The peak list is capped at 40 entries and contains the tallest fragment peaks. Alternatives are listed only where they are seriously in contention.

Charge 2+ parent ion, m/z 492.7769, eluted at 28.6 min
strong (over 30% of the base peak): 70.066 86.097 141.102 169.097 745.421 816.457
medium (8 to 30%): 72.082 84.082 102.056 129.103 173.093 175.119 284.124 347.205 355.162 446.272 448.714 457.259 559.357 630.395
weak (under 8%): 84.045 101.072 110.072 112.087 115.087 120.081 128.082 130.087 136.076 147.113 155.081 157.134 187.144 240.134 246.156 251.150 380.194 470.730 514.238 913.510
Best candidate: APADAIVTAR
Assignment confidence: high, 99%
PTMs: none
Molecular formula: C42H73N13O14
Mass error: -0.8 ppm
Share of listed intensity explained: 83%
Cleavages seen: 9 of 9
Measured neutral mass: 983.539 Da
Residues the ladder does not order: none
Annotation: immonium P = 70.066 | immonium V = 72.082 | immonium L/I = 86.097 | immonium R-17 = 112.087 | a2 = 141.102 | int. TA-18 = 155.081 | b2 = 169.097 | int. TA = 173.093 | y1 = 175.119 | b3 = 240.134 | y2 = 246.156 | int. PAD = 284.124 | y3 = 347.205 | b4 = 355.162 | y4 = 446.272 | y9(2+) = 457.259 | y5 = 559.357 | y6 = 630.395 | y7 = 745.421 | y8 = 816.457 | y9 = 913.510

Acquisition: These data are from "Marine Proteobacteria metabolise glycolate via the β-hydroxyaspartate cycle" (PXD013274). The sample was prepared from Paracoccus denitrificans PD1222. Sample details: strain: PD1222; material: cells; time: mid-exponential phase; extract: SDS lysate, tryptic peptides (SP3). The protein sample was treated with trypsin for digestion. Which instrument? Q Exactive.